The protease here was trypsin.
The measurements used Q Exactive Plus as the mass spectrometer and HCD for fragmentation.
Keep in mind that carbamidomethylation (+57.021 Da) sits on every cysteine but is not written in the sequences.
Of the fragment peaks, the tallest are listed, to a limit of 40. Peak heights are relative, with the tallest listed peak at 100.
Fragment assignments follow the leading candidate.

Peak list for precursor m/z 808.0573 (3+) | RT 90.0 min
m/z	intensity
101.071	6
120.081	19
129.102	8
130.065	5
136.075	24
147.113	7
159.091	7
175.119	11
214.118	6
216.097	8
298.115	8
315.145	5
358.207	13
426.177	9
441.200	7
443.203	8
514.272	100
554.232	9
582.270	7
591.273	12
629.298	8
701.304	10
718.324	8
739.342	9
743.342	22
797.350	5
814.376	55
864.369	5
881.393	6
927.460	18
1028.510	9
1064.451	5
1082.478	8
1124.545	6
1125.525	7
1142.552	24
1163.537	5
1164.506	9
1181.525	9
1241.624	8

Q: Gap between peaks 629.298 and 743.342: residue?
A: The interval measures 114.044 and matches asparagine (N), residue mass 114.043.

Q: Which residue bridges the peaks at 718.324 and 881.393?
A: Delta = 163.069; match: tyrosine (Y) (residue mass 163.063).

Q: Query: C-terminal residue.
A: R (arginine).

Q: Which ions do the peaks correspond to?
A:
- a1, 101.071
- F immonium, 120.081
- Y immonium, 136.075
- W immonium, 159.091
- y1, 175.119
- internal-NV, 214.118
- internal-NT, 216.097
- b2-NH3, 298.115
- b2, 315.145
- b3-NH3, 426.177
- b3, 443.203
- y5, 514.272
- b4-NH3, 554.232
- y6, 629.298
- b5-NH3, 701.304
- b5, 718.324
- y7, 743.342
- y8-NH3, 797.350
- y8, 814.376
- b6-NH3, 864.369
- b6, 881.393
- y9, 927.460
- y10, 1028.510
- b8-H2O, 1064.451
- y11-H2O, 1124.545
- y11-NH3, 1125.525
- y11, 1142.552
- b9-NH3, 1164.506
- b9, 1181.525
- y12, 1241.624

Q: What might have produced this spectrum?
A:
#1 QWQQFYSNVVNTLANDPGNAR	99%

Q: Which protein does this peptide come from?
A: GDSL esterase/lipase (AXG93_1504s1270, A0A176VNT9), residues 129 to 149.

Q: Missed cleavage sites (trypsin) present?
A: No missed sites.

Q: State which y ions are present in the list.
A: y1, y5, y6, y7, y8, y9, y10, y11 and y12.